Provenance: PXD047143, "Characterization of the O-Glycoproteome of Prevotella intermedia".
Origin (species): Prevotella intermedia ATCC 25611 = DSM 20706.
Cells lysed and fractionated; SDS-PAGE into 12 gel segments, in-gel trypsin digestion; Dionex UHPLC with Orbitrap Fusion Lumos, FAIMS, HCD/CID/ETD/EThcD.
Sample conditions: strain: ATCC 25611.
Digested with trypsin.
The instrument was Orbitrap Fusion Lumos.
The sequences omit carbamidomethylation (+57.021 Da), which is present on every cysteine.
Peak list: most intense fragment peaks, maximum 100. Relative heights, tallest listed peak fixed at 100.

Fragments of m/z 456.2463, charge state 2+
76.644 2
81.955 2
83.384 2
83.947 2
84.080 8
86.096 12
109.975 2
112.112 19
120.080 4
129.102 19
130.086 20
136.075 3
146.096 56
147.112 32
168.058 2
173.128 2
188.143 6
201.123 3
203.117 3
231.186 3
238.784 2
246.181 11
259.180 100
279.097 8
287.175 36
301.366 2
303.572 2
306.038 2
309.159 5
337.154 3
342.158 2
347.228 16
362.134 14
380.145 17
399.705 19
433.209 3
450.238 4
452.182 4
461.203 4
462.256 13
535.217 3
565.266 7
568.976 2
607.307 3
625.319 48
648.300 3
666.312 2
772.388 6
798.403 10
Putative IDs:
* (+26)-LFYDTVK - tentative
Neutral mass: 910.478 Da
Interpreted peaks: 147.112 (y1); 246.181 (y2); 347.228 (y3); 462.256 (y4); 625.319 (y5); 772.388 (y6); 287.175 (b2); 450.238 (b3); 565.266 (b4); 666.312 (b5); 129.102 (y1-H2O); 130.086 (y1-NH3); 607.307 (y5-H2O); 648.300 (b5-H2O); 112.112 (a1); 259.180 (a2); 173.128 (int TV-CO); 201.123 (int TV); 279.097 (int YD); 362.134 (int YDT-H2O); 380.145 (int YDT); 84.080 (K-NH3 immonium); 86.096 (L/I immonium); 120.080 (F immonium); 136.075 (Y immonium)